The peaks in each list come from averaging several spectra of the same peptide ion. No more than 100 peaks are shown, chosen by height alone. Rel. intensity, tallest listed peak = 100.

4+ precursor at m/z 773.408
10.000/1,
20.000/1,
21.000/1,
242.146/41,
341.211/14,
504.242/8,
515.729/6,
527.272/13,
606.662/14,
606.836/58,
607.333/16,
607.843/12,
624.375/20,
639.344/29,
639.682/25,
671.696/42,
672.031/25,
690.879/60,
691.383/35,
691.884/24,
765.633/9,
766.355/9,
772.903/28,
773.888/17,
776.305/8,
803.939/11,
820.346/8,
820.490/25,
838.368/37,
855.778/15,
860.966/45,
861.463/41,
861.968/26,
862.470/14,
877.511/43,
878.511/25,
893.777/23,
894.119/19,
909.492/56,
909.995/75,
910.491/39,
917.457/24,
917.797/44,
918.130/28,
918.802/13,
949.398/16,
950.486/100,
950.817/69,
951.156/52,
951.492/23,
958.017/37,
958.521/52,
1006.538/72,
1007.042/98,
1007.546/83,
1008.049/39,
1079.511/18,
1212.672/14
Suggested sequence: LQVADN[Deamidated]ATHQPPPPATAPAPTHGPVPAALPR
Conf.: tentative
Runners-up: LQVADNATHQ[Deamidated]PPPPATAPAPTHGPVPAALPR (doubtful)
Positional isomers that this scan does not fully resolve.
Peaks accounted for, assuming the first:
624.375 y6
820.490 y8
877.511 y9
1212.672 y12
606.836 y12^2+
690.879 y14^2+
860.966 y18^2+
909.492 y19^2+
606.662 y19^3+
958.017 y20^2+
1006.538 y21^2+
893.777 y27^3+
917.457 y28^3+
950.486 y29^3+
242.146 b2
341.211 b3
527.272 b5
504.242 PAPTH internal
607.333 y12^2+ 13C
607.843 y12^2+ 13C2
691.383 y14^2+ 13C
691.884 y14^2+ 13C2
861.463 y18^2+ 13C
861.968 y18^2+ 13C2
862.470 y18^2+ 13C3
878.511 y9 13C
894.119 y27^3+ 13C
909.995 y19^2+ 13C
910.491 y19^2+ 13C2
917.797 y28^3+ 13C
918.130 y28^3+ 13C2
950.817 y29^3+ 13C
951.156 y29^3+ 13C2
951.492 y29^3+ 13C3
958.521 y20^2+ 13C
1007.042 y21^2+ 13C
1007.546 y21^2+ 13C2
1008.049 y21^2+ 13C3

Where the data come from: Sample organism: Zea mays. MS/MS fragmentation: CID.